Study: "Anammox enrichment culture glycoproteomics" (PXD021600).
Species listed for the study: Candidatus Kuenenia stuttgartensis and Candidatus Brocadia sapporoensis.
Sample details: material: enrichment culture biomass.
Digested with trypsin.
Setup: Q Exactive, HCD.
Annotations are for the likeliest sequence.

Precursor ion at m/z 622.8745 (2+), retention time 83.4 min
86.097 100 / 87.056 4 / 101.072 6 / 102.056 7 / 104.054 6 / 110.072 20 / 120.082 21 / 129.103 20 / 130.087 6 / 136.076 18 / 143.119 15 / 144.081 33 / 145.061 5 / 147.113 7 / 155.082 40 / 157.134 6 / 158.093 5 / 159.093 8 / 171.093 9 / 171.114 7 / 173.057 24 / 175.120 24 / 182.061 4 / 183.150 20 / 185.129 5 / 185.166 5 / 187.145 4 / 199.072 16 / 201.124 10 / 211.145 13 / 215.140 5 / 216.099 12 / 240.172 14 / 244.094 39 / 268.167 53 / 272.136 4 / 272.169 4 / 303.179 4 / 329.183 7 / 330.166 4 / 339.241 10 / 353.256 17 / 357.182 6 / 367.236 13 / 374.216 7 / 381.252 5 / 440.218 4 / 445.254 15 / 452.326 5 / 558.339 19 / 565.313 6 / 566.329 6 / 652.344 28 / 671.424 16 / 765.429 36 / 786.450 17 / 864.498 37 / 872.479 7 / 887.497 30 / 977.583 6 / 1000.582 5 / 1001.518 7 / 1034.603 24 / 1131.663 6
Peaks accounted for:
175.120  y1
565.313  y4
652.344  y5
765.429  y6
864.498  y7
977.583  y8
1034.603  y9
1131.663  y10
566.329  y10++
211.145  b2
268.167  b3
381.252  b4
158.093  y1-NH3
272.136  y2-NH3
374.216  y6-H2O++
183.150  a2
240.172  a3
353.256  a4
143.119  int GI-CO
155.082  int PG
171.114  int GI
201.124  int LS
367.236  int PGIV
86.097  imm(L/I)
87.056  imm(N)
136.076  imm(Y)
Likeliest peptide: LPGIVLSYINR
Probability correct: 0.99
Molecular formula: C58H97N15O15 | Mass error: +4.5 ppm | Bond coverage: 8 of 10 | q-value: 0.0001 | Observed mass: 1243.734 Da